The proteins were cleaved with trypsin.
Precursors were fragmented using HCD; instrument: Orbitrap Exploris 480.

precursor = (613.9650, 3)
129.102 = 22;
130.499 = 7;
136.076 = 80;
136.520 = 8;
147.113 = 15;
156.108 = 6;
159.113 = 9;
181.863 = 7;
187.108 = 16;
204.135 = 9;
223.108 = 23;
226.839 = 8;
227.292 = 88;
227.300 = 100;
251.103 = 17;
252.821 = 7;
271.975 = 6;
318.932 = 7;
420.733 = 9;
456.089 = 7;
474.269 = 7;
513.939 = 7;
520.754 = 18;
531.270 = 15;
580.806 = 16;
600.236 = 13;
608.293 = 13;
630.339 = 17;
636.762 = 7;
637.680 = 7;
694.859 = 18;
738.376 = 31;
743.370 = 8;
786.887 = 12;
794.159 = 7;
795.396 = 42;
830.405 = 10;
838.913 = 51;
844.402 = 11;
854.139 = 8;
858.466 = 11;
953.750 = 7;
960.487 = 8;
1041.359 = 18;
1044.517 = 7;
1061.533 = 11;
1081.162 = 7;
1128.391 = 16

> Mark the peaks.
m/z 147.113: y1
m/z 960.487: y9
m/z 1061.533: y10
m/z 531.270: y10^2+
m/z 580.806: y11^2+
m/z 630.339: y12^2+
m/z 694.859: y13^2+
m/z 738.376: y14^2+
m/z 795.396: y15^2+
m/z 838.913: y16^2+
m/z 251.103: b2
m/z 129.102: y1-H2O
m/z 786.887: y15-NH3^2+
m/z 830.405: y16-NH3^2+
m/z 223.108: a2
m/z 608.293: p-NH3^3+
m/z 136.076: immonium Y

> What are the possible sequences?
YSNSEVVTGSGRQEAQK (99%)

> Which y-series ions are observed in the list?
y1, y9, y10, y11, y12, y13, y14, y15 and y16.

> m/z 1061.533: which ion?
At m/z 1061.533: y10, corresponding to the last 10 residues (TGSGRQEAQK), charge 1+.